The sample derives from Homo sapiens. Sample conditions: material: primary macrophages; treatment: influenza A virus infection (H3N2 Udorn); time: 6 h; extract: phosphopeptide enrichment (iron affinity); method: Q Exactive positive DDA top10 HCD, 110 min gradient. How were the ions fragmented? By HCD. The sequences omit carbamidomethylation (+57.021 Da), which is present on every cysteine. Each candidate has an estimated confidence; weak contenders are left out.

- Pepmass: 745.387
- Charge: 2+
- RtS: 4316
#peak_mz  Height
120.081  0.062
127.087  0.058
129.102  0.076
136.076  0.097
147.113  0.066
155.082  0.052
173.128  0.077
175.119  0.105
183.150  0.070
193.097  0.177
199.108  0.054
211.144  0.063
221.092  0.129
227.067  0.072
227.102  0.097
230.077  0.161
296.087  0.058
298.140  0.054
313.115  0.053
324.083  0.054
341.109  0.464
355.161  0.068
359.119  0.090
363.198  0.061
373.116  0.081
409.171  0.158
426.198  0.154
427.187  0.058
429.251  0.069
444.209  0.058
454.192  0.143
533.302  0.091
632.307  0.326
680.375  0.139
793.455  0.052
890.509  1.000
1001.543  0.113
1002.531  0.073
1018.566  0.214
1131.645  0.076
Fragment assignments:
  120.081 immonium F
  175.119 y1
  183.150 PI-CO internal
  211.144 PI internal
  227.067 b2-H2O
  230.077 N(deam)N internal
  341.109 b3-H2O
  359.119 b3
  363.198 y3
  429.251 PIFA internal
  454.192 b4-H2O
  533.302 y5
  680.375 y6
  793.455 y7
  890.509 y8
  1001.543 y9-NH3
  1018.566 y9
  1131.645 y10
Rank 1: EN(deam)NIQPIFAVTSR
Match confidence: 0.80
Alternative assignments: ENN(deam)IQPIFAVTSR (0.20)
Too few site-determining ions to place the modification firmly.
Precursor neutral mass: 1488.759 Da